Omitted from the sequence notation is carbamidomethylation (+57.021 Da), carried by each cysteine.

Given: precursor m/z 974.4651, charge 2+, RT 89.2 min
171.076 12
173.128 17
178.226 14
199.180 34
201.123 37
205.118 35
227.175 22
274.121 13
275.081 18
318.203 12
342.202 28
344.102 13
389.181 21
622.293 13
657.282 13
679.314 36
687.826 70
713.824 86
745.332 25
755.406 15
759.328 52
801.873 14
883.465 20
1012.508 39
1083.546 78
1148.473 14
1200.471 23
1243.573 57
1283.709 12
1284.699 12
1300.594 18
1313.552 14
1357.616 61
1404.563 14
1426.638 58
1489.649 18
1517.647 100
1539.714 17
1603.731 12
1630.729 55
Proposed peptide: ILDIYHQEACGGCIISV - high
Monoisotopic mass: 1946.9230 Da | Error: -3.8 ppm | Protein match: Carbamoyl-phosphate synthase [ammonia], mitochondrial (CPS1, P31327) | Residues: 1040-1056 | Peptide ends: one end was not made by the enzyme
Fragment matches: 205.12 (y2), 318.20 (y3), 227.18 (b2), 342.20 (b3), 755.41 (b6), 883.47 (b7), 1012.51 (b8), 1083.55 (b9), 1243.57 (b10), 622.29 (b10++), 1300.59 (b11), 1357.62 (b12), 679.31 (b12++), 1517.65 (b13), 759.33 (b13++), 1630.73 (b14), 1313.55 (y12-NH3), 657.28 (y12-NH3++), 199.18 (a2), 1489.65 (a13), 173.13 (internal IS-CO), 201.12 (internal IS), 274.12 (internal CI), 275.08 (internal CGG)

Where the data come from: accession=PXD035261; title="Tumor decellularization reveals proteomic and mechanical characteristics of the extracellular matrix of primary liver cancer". The sample analysed here came from Homo sapiens. Protease: trypsin. Acquisition details: instrument Orbitrap Fusion Lumos, fragmentation HCD.